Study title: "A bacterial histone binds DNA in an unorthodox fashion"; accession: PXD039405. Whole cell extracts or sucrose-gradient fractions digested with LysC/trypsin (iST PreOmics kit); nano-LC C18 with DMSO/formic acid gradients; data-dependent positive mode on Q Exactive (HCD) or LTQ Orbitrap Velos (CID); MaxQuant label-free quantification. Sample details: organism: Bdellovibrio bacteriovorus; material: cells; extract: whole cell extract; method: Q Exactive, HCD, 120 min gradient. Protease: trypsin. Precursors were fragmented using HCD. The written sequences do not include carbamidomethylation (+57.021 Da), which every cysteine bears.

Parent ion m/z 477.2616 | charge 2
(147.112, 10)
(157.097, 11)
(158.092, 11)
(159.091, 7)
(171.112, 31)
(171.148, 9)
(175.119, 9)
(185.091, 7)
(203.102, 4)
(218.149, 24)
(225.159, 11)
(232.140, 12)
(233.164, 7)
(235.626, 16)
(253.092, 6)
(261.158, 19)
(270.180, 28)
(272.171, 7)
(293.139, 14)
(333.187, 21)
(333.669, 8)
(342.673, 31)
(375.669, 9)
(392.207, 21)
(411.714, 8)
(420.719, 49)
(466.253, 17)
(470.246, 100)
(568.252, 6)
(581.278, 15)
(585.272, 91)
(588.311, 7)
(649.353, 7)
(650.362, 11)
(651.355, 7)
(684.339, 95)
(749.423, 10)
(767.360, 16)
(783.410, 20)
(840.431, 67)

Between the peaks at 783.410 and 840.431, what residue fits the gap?
That is a gap of 57.021, so it matches glycine (G) (residue mass 57.021).

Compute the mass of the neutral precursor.
The m/z less the proton mass (1.00728), all multiplied by 2, is 952.509 Da.

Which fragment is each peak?
175.119 -> y1 +R, 232.140 -> y2 +G, 333.187 -> y3 +T, 470.246 -> y4 +H, 235.626 -> y4 2+, 585.272 -> y5 +D, 293.139 -> y5 2+, 684.339 -> y6 +V, 342.673 -> y6 2+, 783.410 -> y7 +V, 392.207 -> y7 2+, 840.431 -> y8 +G, 420.719 -> y8 2+, 171.112 -> b2 +IG, 270.180 -> b3 +V, 158.092 -> y1-NH3, 568.252 -> y5-NH3, 333.669 -> y6-H2O 2+, 411.714 -> y8-H2O 2+, 157.097 -> int GV, 253.092 -> int DH

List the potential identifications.
IGVVDHTGR
How sure: almost certain
Alternatives: none

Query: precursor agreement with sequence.
-0.4 ppm, based on a calculated m/z of 477.2618.

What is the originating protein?
Phosphomannomutase (AZI86_06690, A0A150WQS5, Bdellovibrio bacteriovorus), residues 245 to 253 (other genes whose proteins hold it: 3).